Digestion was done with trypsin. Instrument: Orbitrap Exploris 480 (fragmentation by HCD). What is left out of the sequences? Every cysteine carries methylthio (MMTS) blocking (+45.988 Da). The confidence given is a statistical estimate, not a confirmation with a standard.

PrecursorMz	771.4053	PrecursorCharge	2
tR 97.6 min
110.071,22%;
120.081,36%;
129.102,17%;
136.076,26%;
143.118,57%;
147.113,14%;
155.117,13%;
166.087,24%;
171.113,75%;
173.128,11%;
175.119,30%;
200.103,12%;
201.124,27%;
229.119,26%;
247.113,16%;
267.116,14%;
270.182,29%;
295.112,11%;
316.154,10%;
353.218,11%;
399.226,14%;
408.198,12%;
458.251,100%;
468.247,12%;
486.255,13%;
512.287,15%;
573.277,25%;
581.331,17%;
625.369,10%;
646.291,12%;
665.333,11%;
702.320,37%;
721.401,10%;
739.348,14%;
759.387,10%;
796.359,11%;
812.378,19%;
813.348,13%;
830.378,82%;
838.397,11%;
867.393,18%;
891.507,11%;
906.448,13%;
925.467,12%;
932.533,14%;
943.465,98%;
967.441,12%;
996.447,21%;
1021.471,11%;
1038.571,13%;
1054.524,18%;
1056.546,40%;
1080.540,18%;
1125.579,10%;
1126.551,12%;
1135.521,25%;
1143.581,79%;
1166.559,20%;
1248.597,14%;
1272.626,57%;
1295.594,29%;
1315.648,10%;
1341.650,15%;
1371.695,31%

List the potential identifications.
AVVESLLQEDPWR
Conf.: 0.99

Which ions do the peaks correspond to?
175.119	y1
458.251	y3
573.277	y4
702.320	y5
830.378	y6
943.465	y7
1056.546	y8
1143.581	y9
1272.626	y10
1371.695	y11
171.113	b2
270.182	b3
399.226	b4
486.255	b5
812.378	y6-H2O
813.348	y6-NH3
1125.579	y9-H2O
1126.551	y9-NH3
468.247	b5-H2O
581.331	b6-H2O
143.118	a2
173.128	internal SL-CO
201.124	internal SL
229.119	internal VE
Likely also present: M(ox)FLNDFLNDQNR [z=2] - b2 295.112, b3 408.198, y5 646.291, y7 906.448, y8 1021.471, y9 1135.521, y10 1248.597